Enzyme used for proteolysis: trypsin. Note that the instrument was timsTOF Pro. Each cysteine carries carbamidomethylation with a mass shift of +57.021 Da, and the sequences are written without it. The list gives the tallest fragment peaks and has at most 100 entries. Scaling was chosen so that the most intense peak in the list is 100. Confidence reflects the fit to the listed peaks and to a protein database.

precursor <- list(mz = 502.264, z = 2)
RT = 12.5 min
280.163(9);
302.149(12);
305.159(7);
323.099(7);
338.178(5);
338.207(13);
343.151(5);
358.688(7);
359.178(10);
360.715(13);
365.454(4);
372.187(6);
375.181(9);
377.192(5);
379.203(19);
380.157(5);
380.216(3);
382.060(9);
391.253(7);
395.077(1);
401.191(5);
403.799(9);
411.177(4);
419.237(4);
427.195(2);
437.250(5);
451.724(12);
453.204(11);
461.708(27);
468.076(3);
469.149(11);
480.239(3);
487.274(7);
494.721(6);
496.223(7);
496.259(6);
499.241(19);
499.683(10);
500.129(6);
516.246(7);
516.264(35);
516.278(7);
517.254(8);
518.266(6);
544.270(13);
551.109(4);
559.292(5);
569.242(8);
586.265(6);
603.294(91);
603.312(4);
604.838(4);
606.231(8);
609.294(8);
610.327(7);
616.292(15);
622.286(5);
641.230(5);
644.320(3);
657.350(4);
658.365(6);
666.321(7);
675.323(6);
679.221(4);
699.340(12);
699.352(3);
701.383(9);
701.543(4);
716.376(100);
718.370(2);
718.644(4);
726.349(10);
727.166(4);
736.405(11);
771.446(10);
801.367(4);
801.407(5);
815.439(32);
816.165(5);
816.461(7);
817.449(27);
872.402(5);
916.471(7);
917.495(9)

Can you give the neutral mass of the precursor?
Mass (neutral) 1002.513 Da, computed as (m/z − 1.00728) × 2.

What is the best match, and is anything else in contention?
STVISHGFR
Est. probability: 99%

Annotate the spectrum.
302.149 is y5++, 305.159 is y2-NH3, 338.178 is int(ISH), 358.688 is y6++, 379.203 is y3, 499.241 is y4-NH3, 516.264 is y4, 586.265 is y5-NH3, 603.294 is y5, 699.352 is y6-NH3, 716.376 is y6, 815.439 is y7, 916.471 is y8

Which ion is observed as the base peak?
At m/z 716.376: y6, corresponding to the last 6 residues (ISHGFR), charge 1+.

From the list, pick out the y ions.
y3, y4, y5, y6, y7 and y8.

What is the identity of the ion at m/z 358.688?
m/z 358.688 = y6++; the last 6 residues (ISHGFR), charge 2+.